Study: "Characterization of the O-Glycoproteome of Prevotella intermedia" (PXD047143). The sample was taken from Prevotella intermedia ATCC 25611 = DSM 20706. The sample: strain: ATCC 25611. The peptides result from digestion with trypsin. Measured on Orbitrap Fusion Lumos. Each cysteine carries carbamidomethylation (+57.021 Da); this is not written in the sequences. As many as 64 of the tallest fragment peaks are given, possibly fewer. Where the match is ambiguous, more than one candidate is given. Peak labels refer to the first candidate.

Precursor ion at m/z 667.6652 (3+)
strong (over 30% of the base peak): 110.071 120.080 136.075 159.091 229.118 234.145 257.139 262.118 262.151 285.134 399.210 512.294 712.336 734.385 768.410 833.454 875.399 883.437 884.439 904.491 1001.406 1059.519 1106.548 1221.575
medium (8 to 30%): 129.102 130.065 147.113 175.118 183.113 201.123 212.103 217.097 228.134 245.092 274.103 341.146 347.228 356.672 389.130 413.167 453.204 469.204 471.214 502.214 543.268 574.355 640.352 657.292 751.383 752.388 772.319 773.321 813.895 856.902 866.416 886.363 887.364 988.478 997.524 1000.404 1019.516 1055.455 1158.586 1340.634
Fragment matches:
ion	m/z
y(1)	175.118
y(6)	712.336
y(6)++	356.672
y(7)	875.399
y(8)	988.478
y(9)	1059.519
y(10)	1158.586
y(14)++	813.895
b(2)	262.118
b(2)-NH3	245.092
internal-PNE	341.146
internal-PNEQ	469.204
immonium H	110.071
immonium F	120.080
immonium Y	136.075
Putative IDs: {"FNLPNEQVALYPHSSER": "99%"}
Error: -0.7 ppm
Bond coverage: 8 of 16
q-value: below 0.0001
Order not shown by the fragments: F1-N2, P4-Q7, P12-E16